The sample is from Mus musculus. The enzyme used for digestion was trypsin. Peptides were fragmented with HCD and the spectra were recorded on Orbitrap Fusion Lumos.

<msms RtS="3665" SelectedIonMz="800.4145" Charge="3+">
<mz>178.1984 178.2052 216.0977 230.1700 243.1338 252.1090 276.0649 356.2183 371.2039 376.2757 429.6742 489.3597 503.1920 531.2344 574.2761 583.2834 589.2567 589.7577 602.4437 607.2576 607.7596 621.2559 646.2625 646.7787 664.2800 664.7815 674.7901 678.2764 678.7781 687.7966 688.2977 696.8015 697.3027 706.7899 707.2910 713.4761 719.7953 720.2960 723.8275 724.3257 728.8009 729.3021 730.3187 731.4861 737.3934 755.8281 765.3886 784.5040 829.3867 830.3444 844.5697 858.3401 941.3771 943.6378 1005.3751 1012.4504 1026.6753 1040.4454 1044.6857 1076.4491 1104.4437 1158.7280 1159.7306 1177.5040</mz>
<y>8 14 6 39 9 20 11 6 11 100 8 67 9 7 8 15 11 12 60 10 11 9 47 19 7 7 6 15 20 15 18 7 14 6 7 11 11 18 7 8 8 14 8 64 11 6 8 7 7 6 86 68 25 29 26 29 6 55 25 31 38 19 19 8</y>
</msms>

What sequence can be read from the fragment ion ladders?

A precursor at m/z 800.4145 with charge 3+ means a neutral mass of 2398.222 Da.

Series: y; read from: C-terminus; start: water plus a proton (19.018):
y1 376.2757: +357.2579 = K(+229.16)
y2 489.3597: +113.0840 = L/I
y3 602.4437: +113.0840 = L/I
y4 731.4861: +129.0424 = E
y5 844.5697: +113.0836 = L/I
y6 943.6378: +99.0681 = V
y7 1044.6857: +101.0479 = T
y8 1158.7280: +114.0423 = N
Between the last y ion and the whole peptide (MH+): 1240.50 = a gap, not read here

b ions read from the N-terminal end; the starting point is a proton (1.007):
b2 276.0649: +275.0576 = a gap that fits C(+57.02) + D (order open)
b4 531.2344: +255.1695 = a gap that fits R + V (order open)
b5 646.2625: +115.0281 = D
b7 858.3401: +212.0776 = a gap that fits D + P (order open)
b8 1005.3751: +147.0350 = M(+15.99)
b9 1104.4437: +99.0686 = V

b 1104.4437 plus y 1158.7280 differs from the neutral mass plus two protons by 137.06 = H

From these steps alone: [275.0576 Da][255.1695 Da]D[212.0776 Da]M[Oxidation]VHNTVLELLK[TMT6plex]. L stands for leucine or isoleucine, which have the same mass.

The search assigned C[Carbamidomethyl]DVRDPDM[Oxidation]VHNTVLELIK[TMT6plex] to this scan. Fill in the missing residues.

275.0576 Da is C[Carbamidomethyl]D, whose residues add up to 275.058.
255.1695 Da is VR, whose residues add up to 255.170.
212.0776 Da is PD, whose residues add up to 212.080.
Its calculated mass is 2398.219 Da, and the precursor gives 2398.222.

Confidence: almost certain, 99%
Fragment annotation: 376.2757 [y1], 489.3597 [y2], 602.4437 [y3], 731.4861 [y4], 844.5697 [y5], 943.6378 [y6], 1044.6857 [y7], 1158.7280 [y8], 276.0649 [b2], 531.2344 [b4], 646.2625 [b5], 858.3401 [b7], 429.6742 [b7²⁺], 1005.3751 [b8], 503.1920 [b8²⁺], 1104.4437 [b9], 621.2559 [b10²⁺], 678.2764 [b11²⁺], 728.8009 [b12²⁺], 713.4761 [y4-H2O], 1026.6753 [y7-H2O], 941.3771 [b8-CH4SO], 1040.4454 [b9-CH4SO], 1177.5040 [b10-CH4SO], 719.7953 [b12-H2O²⁺], 830.3444 [a7], 1076.4491 [a9], 216.0977 [internal NT], 243.1338 [internal LE], 252.1090 [internal HN], 356.2183 [internal LEL], 371.2039 [internal DVR], 230.1700 [intact tag], 678.7781 [b11²⁺ M+1], 720.2960 [b12-H2O²⁺ M+1], 1159.7306 [y8 M+1]